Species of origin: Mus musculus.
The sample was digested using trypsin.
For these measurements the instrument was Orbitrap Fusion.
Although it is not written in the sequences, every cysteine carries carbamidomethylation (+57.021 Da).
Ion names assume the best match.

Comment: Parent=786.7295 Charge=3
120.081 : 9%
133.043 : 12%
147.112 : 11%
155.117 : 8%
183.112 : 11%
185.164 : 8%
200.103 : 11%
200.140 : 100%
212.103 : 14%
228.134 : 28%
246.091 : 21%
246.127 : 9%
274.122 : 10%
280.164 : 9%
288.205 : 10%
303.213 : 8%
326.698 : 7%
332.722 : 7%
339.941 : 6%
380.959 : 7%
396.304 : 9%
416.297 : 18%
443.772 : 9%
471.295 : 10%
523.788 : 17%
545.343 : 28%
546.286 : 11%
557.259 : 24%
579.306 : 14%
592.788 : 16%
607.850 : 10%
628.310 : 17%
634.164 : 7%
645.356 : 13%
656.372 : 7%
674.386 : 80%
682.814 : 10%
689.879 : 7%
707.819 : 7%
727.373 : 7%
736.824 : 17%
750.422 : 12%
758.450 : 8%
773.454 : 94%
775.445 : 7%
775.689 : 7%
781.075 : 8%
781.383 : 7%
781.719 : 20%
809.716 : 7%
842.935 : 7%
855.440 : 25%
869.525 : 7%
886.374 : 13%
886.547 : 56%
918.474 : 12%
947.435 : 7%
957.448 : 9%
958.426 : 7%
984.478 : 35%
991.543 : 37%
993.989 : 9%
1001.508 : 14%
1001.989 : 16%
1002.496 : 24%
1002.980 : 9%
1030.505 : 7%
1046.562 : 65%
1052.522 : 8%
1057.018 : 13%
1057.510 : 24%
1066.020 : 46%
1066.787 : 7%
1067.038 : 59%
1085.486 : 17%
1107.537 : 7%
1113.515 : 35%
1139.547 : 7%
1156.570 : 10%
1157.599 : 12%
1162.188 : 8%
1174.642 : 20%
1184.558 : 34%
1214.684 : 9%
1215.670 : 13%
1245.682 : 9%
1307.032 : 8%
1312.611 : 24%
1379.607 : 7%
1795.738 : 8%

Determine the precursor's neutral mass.
The calculation (m/z − 1.00728) × 3 returns 2357.167 Da.

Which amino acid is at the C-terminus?
Lysine [K].

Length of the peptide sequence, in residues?
It contains 19 residues.

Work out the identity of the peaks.
y1 +K: 147.112
y2 +R: 303.213
y3 +L: 416.297
y4 +E: 545.343
y5 +E: 674.386
y6 +V: 773.454
y7 +L: 886.547
y7^2+: 443.772
y8 +C: 1046.562
y8^2+: 523.788
y9 +Q: 1174.642
y10 +A: 1245.682
y16^2+: 1001.508
y17^2+ +E: 1066.020
b2 +NI: 228.134
b5 +EDR: 628.310
b6 +V: 727.373
b7 +Q: 855.440
b8 +E: 984.478
b9 +E: 1113.515
b9^2+: 557.259
b10 +A: 1184.558
b10^2+: 592.788
b11 +Q: 1312.611
b12^2+ +C: 736.824
y5-18: 656.372
y7-17: 869.525
y9-17: 1157.599
y9-17^2+: 579.306
y17-18^2+: 1057.018
y17-17^2+: 1057.510
a2: 200.140
AQ internal: 200.103
CL-28 internal: 246.127
CL internal: 274.122
imm(C(cam)): 133.043

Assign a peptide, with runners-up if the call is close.
  NIEDRVQEEAQCLVEELRK (prob. 0.99)

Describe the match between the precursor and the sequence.
From the calculated m/z, 786.7288, an error of +0.9 ppm follows.

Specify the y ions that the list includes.
y1, y2, y3, y4, y5, y6, y7, y8, y9, y10, y16 and y17.

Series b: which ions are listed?
b2, b5, b6, b7, b8, b9, b10, b11 and b12.